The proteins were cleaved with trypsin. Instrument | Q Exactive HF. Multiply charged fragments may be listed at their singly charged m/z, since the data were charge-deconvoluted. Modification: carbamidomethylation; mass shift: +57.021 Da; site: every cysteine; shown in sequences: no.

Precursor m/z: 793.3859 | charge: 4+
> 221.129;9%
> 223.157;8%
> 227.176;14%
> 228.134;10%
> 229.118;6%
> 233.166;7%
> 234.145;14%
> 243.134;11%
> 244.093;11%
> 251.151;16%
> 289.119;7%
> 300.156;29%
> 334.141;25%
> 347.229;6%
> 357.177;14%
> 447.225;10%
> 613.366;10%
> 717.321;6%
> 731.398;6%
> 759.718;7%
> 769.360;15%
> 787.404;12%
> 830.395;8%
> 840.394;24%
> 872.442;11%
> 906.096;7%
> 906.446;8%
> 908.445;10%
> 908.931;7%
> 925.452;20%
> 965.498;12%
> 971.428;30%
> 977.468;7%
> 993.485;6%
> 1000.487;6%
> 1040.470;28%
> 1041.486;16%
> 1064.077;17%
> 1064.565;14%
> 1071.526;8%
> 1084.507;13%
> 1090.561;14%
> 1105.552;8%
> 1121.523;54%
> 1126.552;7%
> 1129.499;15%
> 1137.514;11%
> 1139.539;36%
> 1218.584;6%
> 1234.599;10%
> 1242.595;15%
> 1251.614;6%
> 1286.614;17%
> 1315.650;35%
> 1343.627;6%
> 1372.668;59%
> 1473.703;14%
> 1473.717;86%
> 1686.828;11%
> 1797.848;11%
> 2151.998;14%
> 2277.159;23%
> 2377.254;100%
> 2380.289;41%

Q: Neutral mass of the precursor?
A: A neutral mass of 3169.514 Da follows from (m/z − 1.00728) × 4.

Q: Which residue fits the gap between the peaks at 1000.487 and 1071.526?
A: Spacing 71.039 -> alanine (A), residue mass 71.037.

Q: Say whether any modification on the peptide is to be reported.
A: Nope.

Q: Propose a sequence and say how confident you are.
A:
#1 LLYSGQSYCGLIENVTGPFAQCHDIISK [almost certain]

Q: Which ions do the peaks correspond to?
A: 234.145 [y2], 347.229 [y3], 1000.487 [y8], 1071.526 [y9], 1218.584 [y10], 1315.650 [y11], 1372.668 [y12], 1473.717 [y13], 1686.828 [y15], 908.445 [y16++], 227.176 [b2], 1129.499 [b10], 1797.848 [y16-H2O], 357.177 [internal IEN]

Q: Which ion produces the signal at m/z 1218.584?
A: The ion y10 gives the peak at m/z 1218.584; it corresponds to the last 10 residues (FAQCHDIISK), charge 1+.

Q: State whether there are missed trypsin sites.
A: No.

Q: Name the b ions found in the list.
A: b2 and b10.